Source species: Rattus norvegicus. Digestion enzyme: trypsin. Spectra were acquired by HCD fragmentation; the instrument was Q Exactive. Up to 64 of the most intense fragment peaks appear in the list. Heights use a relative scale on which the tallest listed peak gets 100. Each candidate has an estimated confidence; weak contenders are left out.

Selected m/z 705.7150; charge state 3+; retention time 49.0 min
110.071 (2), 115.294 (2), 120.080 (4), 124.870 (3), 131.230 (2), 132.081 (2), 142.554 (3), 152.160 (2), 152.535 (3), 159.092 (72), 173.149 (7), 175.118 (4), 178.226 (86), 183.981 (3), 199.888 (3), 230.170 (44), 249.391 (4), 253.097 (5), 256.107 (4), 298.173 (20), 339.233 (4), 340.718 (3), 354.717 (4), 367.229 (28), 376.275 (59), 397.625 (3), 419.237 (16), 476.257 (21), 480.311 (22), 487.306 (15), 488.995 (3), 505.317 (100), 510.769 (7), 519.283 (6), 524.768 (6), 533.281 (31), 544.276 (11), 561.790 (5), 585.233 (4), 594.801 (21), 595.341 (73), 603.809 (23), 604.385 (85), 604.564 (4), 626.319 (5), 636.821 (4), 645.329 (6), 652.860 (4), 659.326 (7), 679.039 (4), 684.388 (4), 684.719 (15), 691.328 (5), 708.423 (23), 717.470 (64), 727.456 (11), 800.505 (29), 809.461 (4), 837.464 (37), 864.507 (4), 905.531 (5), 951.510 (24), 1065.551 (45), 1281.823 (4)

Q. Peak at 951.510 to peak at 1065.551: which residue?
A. The gap comes to 114.041. The residue that fits is asparagine (N), residue mass 114.043.

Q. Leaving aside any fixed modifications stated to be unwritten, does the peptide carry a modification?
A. Yes, it bears a TMT 6/10/11-plex tag on the N-terminus, oxidation on M9 and a TMT 6/10/11-plex tag on K13.

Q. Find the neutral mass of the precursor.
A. 2114.123 Da, found by subtracting 1.00728 from the m/z and multiplying the difference by 3.

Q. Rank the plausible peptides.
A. [TMT6plex]-HLDLENNWM[Oxidation]LVEK[TMT6plex], almost certain

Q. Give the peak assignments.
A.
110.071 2 Imm-H
115.294 2 none
120.080 4 none
124.870 3 none
131.230 2 none
132.081 2 none
142.554 3 none
152.160 2 none
152.535 3 none
159.092 72 Imm-W
173.149 7 none
175.118 4 none
178.226 86 none
183.981 3 none
199.888 3 none
230.170 44 intact tag
249.391 4 none
253.097 5 none
256.107 4 none
298.173 20 b(3)^2+
339.233 4 a(1)
340.718 3 none
354.717 4 b(4)^2+
367.229 28 b(1)
376.275 59 y(1)
397.625 3 none
419.237 16 b(5)^2+
476.257 21 b(6)^2+
480.311 22 b(2)
487.306 15 y(2)-H2O
488.995 3 none
505.317 100 y(2)
510.769 7 none
519.283 6 none
524.768 6 b(7)-NH3^2+
533.281 31 b(7)^2+
544.276 11 none
561.790 5 none
585.233 4 none
594.801 21 none
595.341 73 b(3)
603.809 23 none
604.385 85 y(3)
604.564 4 none
626.319 5 b(8)^2+
636.821 4 none
645.329 6 none
652.860 4 none
659.326 7 none
679.039 4 none
684.388 4 none
684.719 15 none
691.328 5 b(9)-NH3^2+
708.423 23 b(4)
717.470 64 y(4)
727.456 11 none
800.505 29 y(5)-CH4SO
809.461 4 none
837.464 37 b(5)
864.507 4 y(5)
905.531 5 none
951.510 24 b(6)
1065.551 45 b(7)
1281.823 4 none

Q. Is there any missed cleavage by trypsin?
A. Zero missed sites.

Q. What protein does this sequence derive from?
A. Adenosine kinase (Adk, Q64640), residues 165 to 177.

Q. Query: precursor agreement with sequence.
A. Theoretical m/z = 705.7151, thus error = -0.2 ppm.